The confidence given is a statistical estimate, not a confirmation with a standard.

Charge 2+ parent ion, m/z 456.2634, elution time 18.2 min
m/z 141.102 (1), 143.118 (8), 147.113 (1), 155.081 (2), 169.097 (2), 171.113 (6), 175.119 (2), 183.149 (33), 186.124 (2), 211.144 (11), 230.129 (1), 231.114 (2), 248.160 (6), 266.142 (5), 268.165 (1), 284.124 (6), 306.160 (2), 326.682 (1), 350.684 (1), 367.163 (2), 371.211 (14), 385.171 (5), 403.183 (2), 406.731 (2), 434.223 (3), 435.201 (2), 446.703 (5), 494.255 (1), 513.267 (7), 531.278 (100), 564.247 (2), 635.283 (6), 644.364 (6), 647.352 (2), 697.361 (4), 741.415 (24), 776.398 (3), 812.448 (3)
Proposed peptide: VAPIPGETK (almost certain)
Modifications: none | Chemical formula: C41H70N10O13 | Calculated monoisotopic mass: 910.5124 Da | Precursor error: -0.1 ppm | Explained intensity: 86% | Backbone bonds with an ion: 7 of 8
Ions assigned:
531.278,y5
183.149,internal-PI-28
741.415,y7
371.211,y7^2
211.144,internal-PI
143.118,a2
513.267,y5-18
248.160,y2
171.113,b2
284.124,internal-PGE
644.364,y6
385.171,internal-PGET
266.142,y5^2
434.223,y4
812.448,y8
406.731,y8^2
169.097,internal-AP
155.081,internal-PG
268.165,b3
141.102,internal-AP-28
147.113,y1

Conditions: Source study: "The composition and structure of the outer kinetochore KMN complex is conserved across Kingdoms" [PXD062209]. The material is from Arabidopsis thaliana. The digest was prepared with trypsin. The spectra were recorded on Q Exactive.